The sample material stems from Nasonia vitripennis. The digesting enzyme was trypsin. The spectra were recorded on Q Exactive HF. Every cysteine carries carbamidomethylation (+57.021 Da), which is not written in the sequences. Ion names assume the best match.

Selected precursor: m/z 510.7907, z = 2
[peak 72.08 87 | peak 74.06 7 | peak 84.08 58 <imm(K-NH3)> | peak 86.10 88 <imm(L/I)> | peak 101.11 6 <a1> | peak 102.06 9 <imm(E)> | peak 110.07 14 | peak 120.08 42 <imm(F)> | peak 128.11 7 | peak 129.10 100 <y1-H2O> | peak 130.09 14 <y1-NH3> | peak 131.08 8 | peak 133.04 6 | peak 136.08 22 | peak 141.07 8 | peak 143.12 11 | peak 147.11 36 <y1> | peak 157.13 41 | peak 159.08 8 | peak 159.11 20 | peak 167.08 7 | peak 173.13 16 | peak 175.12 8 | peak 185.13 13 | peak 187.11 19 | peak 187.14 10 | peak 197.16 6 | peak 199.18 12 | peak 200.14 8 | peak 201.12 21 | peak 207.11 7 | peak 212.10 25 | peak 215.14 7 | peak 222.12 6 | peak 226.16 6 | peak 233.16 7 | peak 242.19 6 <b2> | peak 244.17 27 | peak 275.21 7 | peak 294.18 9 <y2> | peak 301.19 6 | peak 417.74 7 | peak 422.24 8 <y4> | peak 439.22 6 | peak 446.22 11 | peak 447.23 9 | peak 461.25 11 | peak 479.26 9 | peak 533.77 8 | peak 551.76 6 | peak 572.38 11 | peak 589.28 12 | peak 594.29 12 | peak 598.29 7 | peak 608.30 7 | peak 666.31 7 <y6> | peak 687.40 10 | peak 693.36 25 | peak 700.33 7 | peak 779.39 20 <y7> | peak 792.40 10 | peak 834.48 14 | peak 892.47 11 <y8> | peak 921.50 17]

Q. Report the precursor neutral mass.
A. It comes to 1019.567 Da, via (m/z − 1.00728) × 2.

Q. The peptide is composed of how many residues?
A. A total of 9 residues.

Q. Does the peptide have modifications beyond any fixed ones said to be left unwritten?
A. The answer is no.

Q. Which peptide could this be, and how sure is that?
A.
#1 KLIEDAGFK | 95%

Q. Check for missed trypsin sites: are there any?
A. After K1; 1 in total.

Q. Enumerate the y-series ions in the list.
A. y1, y2, y4, y6, y7 and y8.

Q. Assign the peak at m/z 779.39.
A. The ion observed at m/z 779.39 is y7. It represents the last 7 residues (IEDAGFK), charge 1+.

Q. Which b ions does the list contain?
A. b2.